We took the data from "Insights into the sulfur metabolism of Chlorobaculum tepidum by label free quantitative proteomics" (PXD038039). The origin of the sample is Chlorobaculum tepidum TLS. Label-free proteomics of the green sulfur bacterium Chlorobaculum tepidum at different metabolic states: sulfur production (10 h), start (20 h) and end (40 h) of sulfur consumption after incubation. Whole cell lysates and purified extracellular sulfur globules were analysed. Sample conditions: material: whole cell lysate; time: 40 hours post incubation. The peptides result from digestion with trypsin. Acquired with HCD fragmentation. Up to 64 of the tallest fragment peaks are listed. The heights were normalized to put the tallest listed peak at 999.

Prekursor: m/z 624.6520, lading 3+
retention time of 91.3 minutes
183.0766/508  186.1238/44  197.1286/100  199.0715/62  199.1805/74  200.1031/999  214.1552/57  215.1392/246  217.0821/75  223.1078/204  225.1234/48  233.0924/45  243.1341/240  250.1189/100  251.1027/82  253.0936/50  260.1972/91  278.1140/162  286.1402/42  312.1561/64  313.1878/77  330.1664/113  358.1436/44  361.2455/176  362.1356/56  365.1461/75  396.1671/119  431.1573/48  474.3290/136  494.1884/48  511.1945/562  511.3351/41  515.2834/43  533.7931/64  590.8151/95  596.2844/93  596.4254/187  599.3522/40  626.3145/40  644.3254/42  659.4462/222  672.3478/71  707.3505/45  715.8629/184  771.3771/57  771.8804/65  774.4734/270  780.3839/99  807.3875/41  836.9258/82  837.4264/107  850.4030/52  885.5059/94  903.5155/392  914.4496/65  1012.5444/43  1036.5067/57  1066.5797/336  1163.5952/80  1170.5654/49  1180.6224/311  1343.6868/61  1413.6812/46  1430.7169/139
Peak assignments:
260.20 y2
361.25 y3
474.33 y4
659.45 y6
774.47 y7
903.52 y8
1066.58 y9
533.79 y9++
1180.62 y10
590.82 y10++
1343.69 y11
672.35 y11++
1430.72 y12
715.86 y12++
780.38 y13++
836.93 y14++
200.10 b2
313.19 b3
885.51 y8-H2O
1163.60 y10-NH3
1413.68 y12-NH3
707.35 y12-NH3++
771.38 y13-H2O++
183.08 b2-NH3
186.12 int GK
197.13 int LT-H2O
199.07 int ES-H2O
215.14 int LT
217.08 int ES
223.11 int SY-CO
225.12 int IE-H2O
233.09 int SY-H2O
243.13 int IE
250.12 int YN-CO
251.10 int SY
278.11 int YN
312.16 int IES-H2O
330.17 int IES
365.15 int SYN
494.19 int ESYN
771.88 y13-H2O++ isotope
837.43 y14++ isotope
Best hit: AQIESYNYEDGKLTIK (confidence 99%)
Formula: C83H130N20O29
Monoisotopic mass: 1870.9313 Da
Error: +1.6 ppm
Intensity explained: 78%
Cleavages seen: 12 of 15
Protein's organism: Chlorobaculum tepidum
Order not fixed by the main ion series: A1-Q2, G11-K12, I15-K16